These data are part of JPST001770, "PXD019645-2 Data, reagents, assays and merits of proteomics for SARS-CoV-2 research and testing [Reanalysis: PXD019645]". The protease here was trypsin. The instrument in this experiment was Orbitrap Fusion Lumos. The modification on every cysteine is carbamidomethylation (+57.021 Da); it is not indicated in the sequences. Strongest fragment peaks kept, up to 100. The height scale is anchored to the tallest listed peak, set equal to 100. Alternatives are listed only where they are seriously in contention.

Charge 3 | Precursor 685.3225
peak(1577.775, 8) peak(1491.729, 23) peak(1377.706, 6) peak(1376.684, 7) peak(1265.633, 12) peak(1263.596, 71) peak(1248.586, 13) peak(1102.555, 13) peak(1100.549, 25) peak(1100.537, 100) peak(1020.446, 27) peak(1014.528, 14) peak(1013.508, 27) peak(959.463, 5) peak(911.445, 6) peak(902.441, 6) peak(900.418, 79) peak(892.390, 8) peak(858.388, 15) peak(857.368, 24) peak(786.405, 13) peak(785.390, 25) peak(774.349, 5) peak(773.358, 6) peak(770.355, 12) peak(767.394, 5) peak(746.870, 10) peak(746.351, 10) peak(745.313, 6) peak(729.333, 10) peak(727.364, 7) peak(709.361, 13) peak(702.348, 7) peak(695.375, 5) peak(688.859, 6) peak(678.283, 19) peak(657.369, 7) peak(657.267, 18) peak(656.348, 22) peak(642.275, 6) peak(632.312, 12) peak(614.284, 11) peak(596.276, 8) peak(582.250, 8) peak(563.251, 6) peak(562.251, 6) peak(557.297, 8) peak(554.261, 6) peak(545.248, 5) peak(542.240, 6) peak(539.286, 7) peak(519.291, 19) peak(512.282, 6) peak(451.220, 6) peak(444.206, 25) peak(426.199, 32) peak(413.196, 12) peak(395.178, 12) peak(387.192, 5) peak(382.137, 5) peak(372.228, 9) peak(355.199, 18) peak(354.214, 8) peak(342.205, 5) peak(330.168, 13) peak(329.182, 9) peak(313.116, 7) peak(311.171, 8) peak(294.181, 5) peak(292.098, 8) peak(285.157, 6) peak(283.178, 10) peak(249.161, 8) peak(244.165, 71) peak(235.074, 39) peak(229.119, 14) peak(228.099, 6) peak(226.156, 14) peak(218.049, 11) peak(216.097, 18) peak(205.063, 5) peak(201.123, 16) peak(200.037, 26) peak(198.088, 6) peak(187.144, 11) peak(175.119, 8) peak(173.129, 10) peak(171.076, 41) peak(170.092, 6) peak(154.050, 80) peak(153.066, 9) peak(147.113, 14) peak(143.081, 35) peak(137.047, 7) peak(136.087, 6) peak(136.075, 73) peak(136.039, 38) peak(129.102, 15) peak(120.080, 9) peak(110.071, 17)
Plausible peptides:
1. SM(+15.99)GGTLDLYSIDEHFQPK | high, 99%
PTMs: oxidation on M2
Error: -0.3 ppm
Intensity explained: 56%
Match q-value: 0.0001
Precursor neutral mass: 2052.946 Da
Explained peaks:
immonium H: 110.071
immonium F: 120.080
y1-18: 129.102
immonium Y: 136.075
y1: 147.113
b2-64: 171.076
internal SI-28: 173.129
internal GGT-18: 198.088
internal SI: 201.123
internal M(+15.99)G: 205.063
internal GGT: 216.097
y2-18: 226.156
b3-64: 228.099
internal LD: 229.119
b2: 235.074
y2: 244.165
b3: 292.098
internal GGTL: 329.182
internal TLD: 330.168
internal LDL: 342.205
y3-18: 354.214
y3-17: 355.199
y3: 372.228
internal DEH: 382.137
internal HFQ: 413.196
y4: 519.291
b6-18: 545.248
b6: 563.251
y10^2: 632.312
y5: 656.348
b7: 678.283
y11^2: 688.859
b8-64: 727.364
y12^2: 746.351
y6-18: 767.394
b8-18: 773.358
y6: 785.390
y7: 900.418
y8: 1013.508
y9: 1100.537
y10: 1263.596
y11: 1376.684
y12: 1491.729